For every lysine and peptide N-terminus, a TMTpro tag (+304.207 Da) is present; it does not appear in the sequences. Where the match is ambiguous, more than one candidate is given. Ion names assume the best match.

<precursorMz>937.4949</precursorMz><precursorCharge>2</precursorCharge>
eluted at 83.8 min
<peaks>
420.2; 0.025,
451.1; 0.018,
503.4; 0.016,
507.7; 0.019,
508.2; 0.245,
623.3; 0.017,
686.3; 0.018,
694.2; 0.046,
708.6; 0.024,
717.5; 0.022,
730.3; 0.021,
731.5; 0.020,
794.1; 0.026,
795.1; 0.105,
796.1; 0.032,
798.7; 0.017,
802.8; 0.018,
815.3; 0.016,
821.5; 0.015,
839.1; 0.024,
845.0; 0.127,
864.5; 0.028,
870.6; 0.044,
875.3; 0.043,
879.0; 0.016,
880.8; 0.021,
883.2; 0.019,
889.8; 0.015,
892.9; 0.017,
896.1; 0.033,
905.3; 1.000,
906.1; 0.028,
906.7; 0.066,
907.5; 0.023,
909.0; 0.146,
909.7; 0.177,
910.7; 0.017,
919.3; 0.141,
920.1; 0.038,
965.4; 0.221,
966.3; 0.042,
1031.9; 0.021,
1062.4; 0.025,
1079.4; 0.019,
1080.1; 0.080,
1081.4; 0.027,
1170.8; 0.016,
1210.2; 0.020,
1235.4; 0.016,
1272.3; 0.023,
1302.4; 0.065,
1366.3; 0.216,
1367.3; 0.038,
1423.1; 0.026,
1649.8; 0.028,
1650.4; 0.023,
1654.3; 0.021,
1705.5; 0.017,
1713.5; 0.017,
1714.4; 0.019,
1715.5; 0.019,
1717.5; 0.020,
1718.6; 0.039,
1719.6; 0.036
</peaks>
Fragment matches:
| m/z | ion |
|---|---|
| 420.2 | b(1) |
| 451.1 | y(1) |
| 508.2 | y(2) |
| 694.2 | y(4) |
| 794.1 | b(4) |
| 795.1 | y(5) |
| 796.1 | y(5) M+1 |
| 909.0 | b(5) |
| 965.4 | y(7) |
| 1080.1 | y(8) |
| 1366.3 | b(10) |
| 1367.3 | b(10) M+1 |
Leading candidate: DM(ox)NIDGITADGK, confident, 99%
PTMs: oxidation on M2
Theoretical neutral mass: 1872.9748 Da
Precursor error: +0.2 ppm
Intensity explained: 31%
Neutral mass: 1872.975 Da
Residues the ladder does not order: M2-I4, G6-I7, A9-D10

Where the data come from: Species sampled: Bacillus phage SPO1. Recorded for this sample: material: phage-infected cell lysate; extract: soluble protein after heat treatment (PISA); multiplexed conditions: buffer control, 3′3′-cGAMP 200 µM, 3′3′-cGG 200 µM; heat gradient 48–58 °C. Cleaved with trypsin. Which instrument and fragmentation? Orbitrap Eclipse and CID. Fragment tolerance: 0.5 m/z.